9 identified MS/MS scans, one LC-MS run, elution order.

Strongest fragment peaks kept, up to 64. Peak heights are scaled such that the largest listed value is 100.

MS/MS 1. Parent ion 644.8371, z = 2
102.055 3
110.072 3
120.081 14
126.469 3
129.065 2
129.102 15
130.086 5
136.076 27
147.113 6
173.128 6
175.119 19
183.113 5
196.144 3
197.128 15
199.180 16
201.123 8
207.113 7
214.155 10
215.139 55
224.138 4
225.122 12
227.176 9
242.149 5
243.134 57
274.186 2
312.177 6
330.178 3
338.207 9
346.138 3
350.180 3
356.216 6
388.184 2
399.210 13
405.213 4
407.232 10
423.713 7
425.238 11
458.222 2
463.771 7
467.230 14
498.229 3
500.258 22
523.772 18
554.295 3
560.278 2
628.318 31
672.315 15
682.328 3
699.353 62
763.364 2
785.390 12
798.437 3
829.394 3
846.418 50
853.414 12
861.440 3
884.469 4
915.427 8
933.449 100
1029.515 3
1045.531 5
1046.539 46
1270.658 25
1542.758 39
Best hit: ELLSFAQTSHR - secure
PTMs: none
Molecular formula: C56H89N17O18
Explained intensity: 70%
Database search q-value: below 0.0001
Source protein: F-box domain-containing protein (SMACR_07721, A0A8S8ZHK1)
Protein positions: 63-73
Taxon: Sordaria macrospora
Assigned peaks:
a1 102.055
imm(H) 110.072
imm(F) 120.081
int LS-CO 173.128
y1 175.119
int LS-H2O 183.113
int LL-CO 199.180
int LS 201.123
a2 215.139
b2-H2O 225.122
int LL 227.176
b2 243.134
y2 312.177
b3-H2O 338.207
y6++ 350.180
b3 356.216
int AQTS 388.184
y3 399.210
y7++ 423.713
b4-H2O 425.238
y8-H2O++ 458.222
y8++ 467.230
y4 500.258
y9++ 523.772
y5 628.318
y6-NH3 682.328
y6 699.353
y7-NH3 829.394
y7 846.418
y8 933.449
y9-NH3 1029.515
y9 1046.539

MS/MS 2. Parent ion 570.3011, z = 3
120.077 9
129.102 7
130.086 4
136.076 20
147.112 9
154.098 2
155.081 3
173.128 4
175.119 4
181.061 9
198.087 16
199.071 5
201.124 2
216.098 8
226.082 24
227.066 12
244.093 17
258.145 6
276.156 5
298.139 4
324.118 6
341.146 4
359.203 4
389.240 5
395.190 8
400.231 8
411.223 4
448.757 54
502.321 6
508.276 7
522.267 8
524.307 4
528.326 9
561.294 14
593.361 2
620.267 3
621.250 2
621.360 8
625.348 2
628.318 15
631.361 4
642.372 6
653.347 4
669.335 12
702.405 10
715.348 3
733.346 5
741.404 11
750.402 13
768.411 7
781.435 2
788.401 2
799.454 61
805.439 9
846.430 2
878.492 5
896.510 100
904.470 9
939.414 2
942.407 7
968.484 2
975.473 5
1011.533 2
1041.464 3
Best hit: RLWGDIYYNPQKR - probable
PTMs: none
Molecular formula: C79H117N23O20
Explained intensity: 14%
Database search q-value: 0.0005
Source protein: Tr-type G domain-containing protein (SMACR_05788, A0A8S8ZHF0)
Protein positions: 355-367
Taxon: Sordaria macrospora
Assigned peaks:
imm(Y) 136.076
y1 175.119
y4 528.326
y5-NH3 625.348
b5 628.318
y5 642.372
b6 741.404
y6-NH3 788.401
y6 805.439
b7 904.470
y7 968.484
Another precursor seems to contribute: QDPPAELLEK [z=2] - y1 147.112, b2 244.093, y2 276.156, b3 341.146, y3 389.240, y4 502.321, y6 702.405, y7 799.454, y8 896.510, y9 1011.533

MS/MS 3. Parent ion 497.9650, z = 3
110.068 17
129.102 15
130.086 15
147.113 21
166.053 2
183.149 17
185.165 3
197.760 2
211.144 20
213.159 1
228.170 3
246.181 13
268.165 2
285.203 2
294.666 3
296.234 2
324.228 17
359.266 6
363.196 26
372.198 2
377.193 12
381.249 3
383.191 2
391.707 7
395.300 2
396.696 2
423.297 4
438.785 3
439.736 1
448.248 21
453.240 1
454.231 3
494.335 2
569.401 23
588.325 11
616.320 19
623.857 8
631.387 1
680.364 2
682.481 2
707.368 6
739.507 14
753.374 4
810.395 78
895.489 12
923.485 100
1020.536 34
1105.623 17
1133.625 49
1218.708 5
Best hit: GTRGPFHGIPIIVK - secure
PTMs: none
Molecular formula: C70H114N20O16
Explained intensity: 84%
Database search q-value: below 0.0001
Source protein: Amidase domain-containing protein (SMACR_07005, A0A8S8ZT19)
Protein positions: 151-164
Taxon: Sordaria macrospora
Assigned peaks:
y1-H2O 129.102
y1-NH3 130.086
y1 147.113
int IP-CO 183.149
int IV-CO 185.165
int IP 211.144
int IV 213.159
y2-H2O 228.170
y2 246.181
int GIP 268.165
y5++ 285.203
int IPI 324.228
y3 359.266
b4 372.198
b7++ 377.193
int GIPI 381.249
b8-H2O++ 396.696
int PIIV 423.297
y8++ 438.785
b9-H2O++ 453.240
y5 569.401
a6 588.325
b6 616.320
b12++ 623.857
y6 682.481
y7 739.507
b7 753.374
b8 810.395
a9 895.489
b9 923.485
b10 1020.536
a11 1105.623
b11 1133.625

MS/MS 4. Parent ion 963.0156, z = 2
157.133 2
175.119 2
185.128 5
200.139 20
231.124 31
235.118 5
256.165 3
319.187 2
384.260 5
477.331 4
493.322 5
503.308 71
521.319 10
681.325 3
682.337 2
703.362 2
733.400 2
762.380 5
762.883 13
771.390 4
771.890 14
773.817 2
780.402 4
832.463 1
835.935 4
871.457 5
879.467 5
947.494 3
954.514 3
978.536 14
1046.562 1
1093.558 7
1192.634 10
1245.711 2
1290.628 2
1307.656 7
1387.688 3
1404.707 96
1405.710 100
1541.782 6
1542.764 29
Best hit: AIAKHPDVDVVVNFASSR - secure
PTMs: none
Molecular formula: C85H137N25O26
Explained intensity: 81%
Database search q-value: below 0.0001
Source protein: ATP citrate synthase (acl1, A0A8S8ZNB4)
Protein positions: 119-136
Taxon: Sordaria macrospora
Assigned peaks:
a2 157.133
y1 175.119
b2 185.128
int AK 200.139
int HP 235.118
b3 256.165
b4 384.260
a5 493.322
b5-H2O 503.308
b5 521.319
y6 681.325
b7 733.400
y7-H2O 762.380
y14-NH3++ 762.883
y14++ 771.390
y7 780.402
b8 832.463
y8 879.467
b9 947.494
p-NH3++ 954.514
y9 978.536
b10 1046.562
y10 1093.558
y11 1192.634
y12-NH3 1290.628
y12 1307.656
y13-NH3 1387.688
y13 1404.707
y13 isotope 1405.710
y14 1541.782

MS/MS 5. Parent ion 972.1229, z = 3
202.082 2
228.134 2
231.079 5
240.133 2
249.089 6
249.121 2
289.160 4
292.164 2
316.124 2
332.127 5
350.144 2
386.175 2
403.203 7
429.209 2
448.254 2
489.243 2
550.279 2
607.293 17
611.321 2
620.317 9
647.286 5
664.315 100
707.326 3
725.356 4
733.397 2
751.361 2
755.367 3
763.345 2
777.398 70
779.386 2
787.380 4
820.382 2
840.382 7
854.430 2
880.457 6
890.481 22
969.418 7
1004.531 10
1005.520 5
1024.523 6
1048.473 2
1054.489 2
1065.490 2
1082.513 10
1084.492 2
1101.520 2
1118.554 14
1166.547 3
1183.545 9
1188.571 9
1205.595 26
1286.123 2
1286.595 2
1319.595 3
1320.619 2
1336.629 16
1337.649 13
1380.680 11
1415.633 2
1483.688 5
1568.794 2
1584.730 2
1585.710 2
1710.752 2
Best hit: VGYKYNDELTM[+15.9949]TFMSNNLIGGFNNR - secure
PTMs: oxidation on M11
Molecular formula: C127H192N34O41S2
Explained intensity: 80%
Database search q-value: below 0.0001
Source protein: Uncharacterized protein (SMACR_02671, A0A8S9A356)
Protein positions: 290-314
Taxon: Sordaria macrospora
Assigned peaks:
int SN 202.082
int NL 228.134
int TM[+15.9949]-H2O 231.079
int TM[+15.9949] 249.089
int TF 249.121
y2 289.160
a3 292.164
int SNN 316.124
y3-NH3 386.175
y3 403.203
int SNNL 429.209
b4 448.254
y4 550.279
y5 607.293
b5 611.321
y6-NH3 647.286
y6 664.315
b12-H2O++ 707.326
b6 725.356
y7 777.398
b7 840.382
y8 890.481
b8 969.418
y9 1004.531
b9-NH3 1065.490
b9 1082.513
y10-NH3 1101.520
y10 1118.554
b10-NH3 1166.547
b10 1183.545
y11-NH3 1188.571
y11 1205.595
y12-NH3 1319.595
y12 1336.629
y13 1483.688
y14 1584.730

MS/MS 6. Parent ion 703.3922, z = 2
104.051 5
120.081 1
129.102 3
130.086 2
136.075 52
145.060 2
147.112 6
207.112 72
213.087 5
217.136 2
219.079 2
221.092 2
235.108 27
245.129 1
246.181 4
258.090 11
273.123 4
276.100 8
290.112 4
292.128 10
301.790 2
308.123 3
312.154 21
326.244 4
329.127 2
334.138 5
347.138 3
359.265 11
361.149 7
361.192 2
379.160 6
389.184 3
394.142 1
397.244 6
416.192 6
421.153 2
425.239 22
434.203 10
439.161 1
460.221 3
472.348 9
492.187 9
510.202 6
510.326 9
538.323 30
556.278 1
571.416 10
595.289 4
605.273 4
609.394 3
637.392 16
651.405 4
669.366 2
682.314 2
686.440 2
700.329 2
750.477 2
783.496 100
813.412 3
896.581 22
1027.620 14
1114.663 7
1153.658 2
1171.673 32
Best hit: AYGSMIPDVILVK - secure
PTMs: none
Molecular formula: C65H108N14O18S
Explained intensity: 86%
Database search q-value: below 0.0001
Source protein: 60S ribosomal export protein NMD3 (SMACR_03749, A0A8S8ZFV9)
Protein positions: 486-498
Taxon: Sordaria macrospora
Assigned peaks:
imm(M) 104.051
y1-H2O 129.102
y1-NH3 130.086
imm(Y) 136.075
int GS 145.060
y1 147.112
a2 207.112
int PD 213.087
int SM 219.079
int YG 221.092
b2 235.108
y2 246.181
int GSM-H2O 258.090
int GSM 276.100
int YGS-H2O 290.112
b3 292.128
int YGS 308.123
int PDV 312.154
int VIL 326.244
y3 359.265
b4-H2O 361.149
b4 379.160
int GSMI 389.184
int IPDV 425.239
int YGSM 439.161
y4 472.348
b5-H2O 492.187
b5 510.202
int PDVIL 538.323
y5 571.416
b6-H2O 605.273
int PDVILV 637.392
y6 686.440
y7 783.496
y8 896.581
y9 1027.620
y11-H2O 1153.658
y11 1171.673

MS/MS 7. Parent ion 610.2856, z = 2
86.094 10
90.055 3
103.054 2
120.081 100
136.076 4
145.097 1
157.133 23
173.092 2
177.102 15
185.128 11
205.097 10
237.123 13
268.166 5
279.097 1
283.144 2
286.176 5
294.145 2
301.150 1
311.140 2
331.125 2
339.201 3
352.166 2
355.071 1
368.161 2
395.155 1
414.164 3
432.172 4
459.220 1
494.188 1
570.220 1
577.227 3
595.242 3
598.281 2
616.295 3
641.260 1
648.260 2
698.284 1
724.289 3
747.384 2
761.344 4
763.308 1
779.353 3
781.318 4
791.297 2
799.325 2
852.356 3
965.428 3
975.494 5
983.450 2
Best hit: AITAGSDYFGFA - secure
PTMs: none
Molecular formula: C57H78N12O18
Explained intensity: 79%
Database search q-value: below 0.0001
Source protein: HECT-type E3 ubiquitin transferase (SMACR_06263, A0A8S8ZDN5)
Protein positions: 3981-3992
Taxon: Sordaria macrospora
Assigned peaks:
y1 90.055
imm(F) 120.081
imm(Y) 136.076
int TA-CO 145.097
a2 157.133
int TA 173.092
int FG-CO 177.102
b2 185.128
int FG 205.097
y2 237.123
b3-H2O 268.166
int DY 279.097
int YF-CO 283.144
b3 286.176
y3 294.145
int YF 311.140
int AGSD 331.125
b4-H2O 339.201
int FGF 352.166
int YFG 368.161
b7-H2O 598.281
b7 616.295
b8-H2O 761.344
b8 779.353
b10-H2O 965.428
b10 983.450

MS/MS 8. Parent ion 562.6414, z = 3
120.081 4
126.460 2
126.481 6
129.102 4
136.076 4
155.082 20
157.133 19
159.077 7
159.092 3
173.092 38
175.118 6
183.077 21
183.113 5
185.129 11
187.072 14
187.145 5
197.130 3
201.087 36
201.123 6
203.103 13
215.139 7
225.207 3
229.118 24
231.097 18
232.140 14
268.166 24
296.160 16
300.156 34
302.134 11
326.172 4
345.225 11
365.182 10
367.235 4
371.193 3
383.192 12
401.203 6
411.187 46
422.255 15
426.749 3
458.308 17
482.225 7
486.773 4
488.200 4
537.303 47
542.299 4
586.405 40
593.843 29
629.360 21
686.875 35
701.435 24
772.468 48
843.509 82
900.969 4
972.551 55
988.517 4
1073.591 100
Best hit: EAIDAITEAADKLLGR - secure
PTMs: none
Molecular formula: C72H124N20O26
Explained intensity: 88%
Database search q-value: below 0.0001
Source protein: GYF domain-containing protein (SMACR_04188, A0A8S8ZHM6)
Protein positions: 381-396
Taxon: Sordaria macrospora
Assigned peaks:
int AI-CO 157.133
int DA-CO 159.077
a2 173.092
y1 175.118
b2-H2O 183.077
int AI 185.129
int DA 187.072
int IT-CO 187.145
int IT-H2O 197.130
b2 201.087
int ID-CO 201.123
int TE-CO 203.103
int IT 215.139
int ID 229.118
int TE 231.097
y2 232.140
b3-H2O 296.160
int AID 300.156
int TEA 302.134
y3 345.225
int AIDA 371.193
int DAIT 401.203
b4-H2O 411.187
y8++ 422.255
y4 458.308
b5-H2O 482.225
y9++ 486.773
y10++ 537.303
y5 586.405
y11++ 593.843
y12++ 629.360
y13++ 686.875
y6 701.435
y7 772.468
y8 843.509
y9 972.551
y10 1073.591

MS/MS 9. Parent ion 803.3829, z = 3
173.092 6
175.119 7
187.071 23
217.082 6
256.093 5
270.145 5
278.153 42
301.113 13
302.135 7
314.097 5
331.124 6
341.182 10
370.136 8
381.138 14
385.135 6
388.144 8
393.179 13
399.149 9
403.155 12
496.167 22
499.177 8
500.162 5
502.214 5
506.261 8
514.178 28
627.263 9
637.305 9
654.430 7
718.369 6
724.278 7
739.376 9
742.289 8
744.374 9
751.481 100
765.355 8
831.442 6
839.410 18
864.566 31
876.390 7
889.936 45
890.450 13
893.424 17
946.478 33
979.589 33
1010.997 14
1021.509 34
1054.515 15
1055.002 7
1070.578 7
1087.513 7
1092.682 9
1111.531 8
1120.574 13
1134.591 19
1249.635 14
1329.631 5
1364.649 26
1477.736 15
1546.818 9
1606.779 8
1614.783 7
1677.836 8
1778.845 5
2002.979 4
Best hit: DANSELTAELDEVKQQMLDMK - secure
PTMs: none
Molecular formula: C99H166N26O39S2
Explained intensity: 52%
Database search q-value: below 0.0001
Source protein: Kinesin-like protein (SMACR_04781, A0A8S9A8R2)
Protein positions: 516-536
Taxon: Sordaria macrospora
Assigned peaks:
int TA 173.092
b2 187.071
int SE 217.082
y2 278.153
b3 301.113
int TAE 302.135
int NSE 331.124
b4-H2O 370.136
b4 388.144
y3 393.179
b5-H2O 499.177
b5-NH3 500.162
y4 506.261
y5 637.305
y12++ 739.376
y6 765.355
y14++ 839.410
y7-NH3 876.390
y15++ 889.936
y7 893.424
y16++ 946.478
y17++ 1010.997
y8 1021.509
y18++ 1054.515
y19++ 1111.531
y9 1120.574
y10 1249.635
y11 1364.649
y12 1477.736
y13 1606.779
y14 1677.836
y15 1778.845
y17-H2O 2002.979

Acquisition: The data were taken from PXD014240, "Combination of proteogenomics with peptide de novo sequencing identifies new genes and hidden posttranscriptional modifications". Species: Sordaria macrospora. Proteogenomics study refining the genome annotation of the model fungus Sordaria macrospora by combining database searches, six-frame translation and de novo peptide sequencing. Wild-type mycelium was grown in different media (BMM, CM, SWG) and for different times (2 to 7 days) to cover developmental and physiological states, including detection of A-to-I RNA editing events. Recorded for this sample: strain: R19027 (wild type); genotype: wild type; genome: PRJNA391581; material: mycelium; time: 7 days; medium: BMM liquid medium; method: trypsin digestion, pH 8. The protease used was trypsin.